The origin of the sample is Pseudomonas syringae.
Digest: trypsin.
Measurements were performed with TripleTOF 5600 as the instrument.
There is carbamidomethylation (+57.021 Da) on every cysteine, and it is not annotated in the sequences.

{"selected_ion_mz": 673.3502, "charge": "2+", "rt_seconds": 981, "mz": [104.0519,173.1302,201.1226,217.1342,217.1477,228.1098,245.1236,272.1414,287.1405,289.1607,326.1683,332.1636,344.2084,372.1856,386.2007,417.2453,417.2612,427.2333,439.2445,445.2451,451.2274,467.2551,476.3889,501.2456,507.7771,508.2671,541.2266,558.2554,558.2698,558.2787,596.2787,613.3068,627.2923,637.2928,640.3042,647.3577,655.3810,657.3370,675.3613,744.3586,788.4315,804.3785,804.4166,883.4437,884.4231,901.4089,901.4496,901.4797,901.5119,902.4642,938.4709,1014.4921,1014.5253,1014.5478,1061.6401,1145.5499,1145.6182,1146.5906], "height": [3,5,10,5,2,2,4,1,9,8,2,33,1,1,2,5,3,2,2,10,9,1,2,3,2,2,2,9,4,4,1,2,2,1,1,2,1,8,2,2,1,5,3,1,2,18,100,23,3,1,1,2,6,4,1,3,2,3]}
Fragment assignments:
immonium M 104.0519
a2 173.1302
b2 201.1226
y2 289.1607
b3 332.1636
b4-H2O 427.2333
b4 445.2451
y8 2+ 451.2274
y4 501.2456
y9 2+ 507.7771
y5-NH3 541.2266
y5 558.2698
y6-NH3 640.3042
y6 657.3370
b7 788.4315
y8-H2O 883.4437
y8-NH3 884.4231
y8 901.4496
y9 1014.5478
Candidate sequences: {"SLMIPFVGPDNR": "firm"}
Modifications: none; Matched intensity: 60%; Neutral mass: 1344.686 Da; Order not shown by the fragments: S1-L2, P5-F6, P9-D10, N11-R12